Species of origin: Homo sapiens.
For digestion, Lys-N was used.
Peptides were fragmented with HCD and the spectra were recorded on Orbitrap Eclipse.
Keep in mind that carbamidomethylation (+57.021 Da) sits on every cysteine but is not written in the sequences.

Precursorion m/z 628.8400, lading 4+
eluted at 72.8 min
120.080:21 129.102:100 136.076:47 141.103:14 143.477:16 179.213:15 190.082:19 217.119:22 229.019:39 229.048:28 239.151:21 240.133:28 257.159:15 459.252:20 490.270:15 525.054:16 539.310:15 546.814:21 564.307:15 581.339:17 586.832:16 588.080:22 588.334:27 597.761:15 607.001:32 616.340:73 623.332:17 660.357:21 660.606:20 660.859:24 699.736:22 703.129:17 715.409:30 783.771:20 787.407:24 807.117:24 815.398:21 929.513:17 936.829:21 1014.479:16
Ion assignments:
190.082 y2 +NG
815.398 y8
257.159 b2 +KQ
616.340 b5 +PVY
715.409 b6 +V
929.513 b8 +VD
239.151 b2-18
240.133 b2-17
120.080 b2-18(2+)
136.076 Imm-Y
Peptide call: KQPVYVVDVSKGIVNAVKDPDANG
Chance of being right: 90%
PTMs: none; Calculated monoisotopic mass: 2511.3333 Da; Matched intensity: 30%; Backbone bonds with an ion: 6 of 23; Protein: NADH dehydrogenase [ubiquinone] 1 alpha subcomplex subunit 9, mitochondrial (NDUFA9, Q16795); Residues: 237-260; Species: Homo sapiens; Precursor neutral mass: 2511.331 Da